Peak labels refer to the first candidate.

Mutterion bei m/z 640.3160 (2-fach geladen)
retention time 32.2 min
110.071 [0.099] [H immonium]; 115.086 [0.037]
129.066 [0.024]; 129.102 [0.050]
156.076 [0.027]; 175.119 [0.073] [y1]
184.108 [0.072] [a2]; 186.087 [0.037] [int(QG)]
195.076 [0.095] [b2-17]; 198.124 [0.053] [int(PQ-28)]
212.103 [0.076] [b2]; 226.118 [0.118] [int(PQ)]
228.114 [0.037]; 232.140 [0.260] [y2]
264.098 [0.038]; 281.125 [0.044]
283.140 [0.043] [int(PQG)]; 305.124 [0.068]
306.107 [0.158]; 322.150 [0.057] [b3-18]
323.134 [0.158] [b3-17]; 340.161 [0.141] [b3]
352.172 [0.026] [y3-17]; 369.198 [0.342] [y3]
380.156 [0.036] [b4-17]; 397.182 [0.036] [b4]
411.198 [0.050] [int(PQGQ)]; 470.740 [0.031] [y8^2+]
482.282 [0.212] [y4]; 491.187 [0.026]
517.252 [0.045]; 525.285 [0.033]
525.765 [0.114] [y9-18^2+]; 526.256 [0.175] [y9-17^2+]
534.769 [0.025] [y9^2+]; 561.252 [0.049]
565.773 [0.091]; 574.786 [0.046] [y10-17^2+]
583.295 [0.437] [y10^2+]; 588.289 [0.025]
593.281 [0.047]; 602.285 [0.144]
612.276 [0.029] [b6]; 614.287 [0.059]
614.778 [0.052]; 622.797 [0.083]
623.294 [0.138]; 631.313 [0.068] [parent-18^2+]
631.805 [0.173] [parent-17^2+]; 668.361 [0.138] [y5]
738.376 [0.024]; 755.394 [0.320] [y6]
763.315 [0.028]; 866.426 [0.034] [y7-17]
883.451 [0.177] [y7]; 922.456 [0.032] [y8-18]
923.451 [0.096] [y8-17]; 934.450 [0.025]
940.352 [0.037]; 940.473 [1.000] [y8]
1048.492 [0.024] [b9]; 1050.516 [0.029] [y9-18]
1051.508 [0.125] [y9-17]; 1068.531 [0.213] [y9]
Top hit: NPQGQSWLHGR (99%)
Mods: none | Monoisotopic mass: 1278.6218 Da | Bonds covered: 10 of 10

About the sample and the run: Conditions of this sample: organism: Brassica napus; material: rapeseed protein isolate; extract: alkaline extraction, acid precipitation, soluble at pH 7.2, ultrafiltration 3 kDa. Enzyme used for proteolysis: trypsin. MS/MS on Orbitrap Exploris 480, fragmentation by HCD.